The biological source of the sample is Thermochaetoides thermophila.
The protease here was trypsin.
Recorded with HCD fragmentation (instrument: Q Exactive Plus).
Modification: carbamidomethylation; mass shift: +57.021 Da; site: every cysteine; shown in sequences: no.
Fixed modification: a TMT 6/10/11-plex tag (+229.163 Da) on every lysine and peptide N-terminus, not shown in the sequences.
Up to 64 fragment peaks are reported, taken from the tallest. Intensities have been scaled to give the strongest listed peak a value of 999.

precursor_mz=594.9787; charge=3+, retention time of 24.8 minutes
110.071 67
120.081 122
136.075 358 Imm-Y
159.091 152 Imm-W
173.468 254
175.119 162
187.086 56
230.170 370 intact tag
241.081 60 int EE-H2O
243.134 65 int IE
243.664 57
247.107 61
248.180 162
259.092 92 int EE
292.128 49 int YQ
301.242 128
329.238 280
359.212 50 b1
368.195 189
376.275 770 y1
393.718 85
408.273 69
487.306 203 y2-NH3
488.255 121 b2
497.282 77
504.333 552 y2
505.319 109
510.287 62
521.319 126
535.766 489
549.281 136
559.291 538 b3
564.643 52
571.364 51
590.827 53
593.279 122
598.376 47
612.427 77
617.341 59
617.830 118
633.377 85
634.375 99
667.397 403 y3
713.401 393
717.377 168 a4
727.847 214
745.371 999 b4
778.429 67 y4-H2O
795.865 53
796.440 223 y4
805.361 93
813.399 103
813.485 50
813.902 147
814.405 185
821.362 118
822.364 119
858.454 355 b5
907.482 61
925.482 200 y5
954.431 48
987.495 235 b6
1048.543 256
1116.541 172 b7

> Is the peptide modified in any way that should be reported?
No reportable modification.

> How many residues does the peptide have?
A total of 10 residues.

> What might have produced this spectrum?
EEAWIEEYQK, 99%

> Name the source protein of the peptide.
E3 ubiquitin protein ligase (CTHT_0025710, G0S619, Chaetomium thermophilum), residues 38 to 47.

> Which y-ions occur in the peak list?
y1, y2, y3, y4 and y5.

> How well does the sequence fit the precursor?
Compared with the calculated m/z (594.9820), the error amounts to -5.5 ppm.

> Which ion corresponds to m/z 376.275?
The peak at m/z 376.275 is y1: the last residue (K), charge 1+.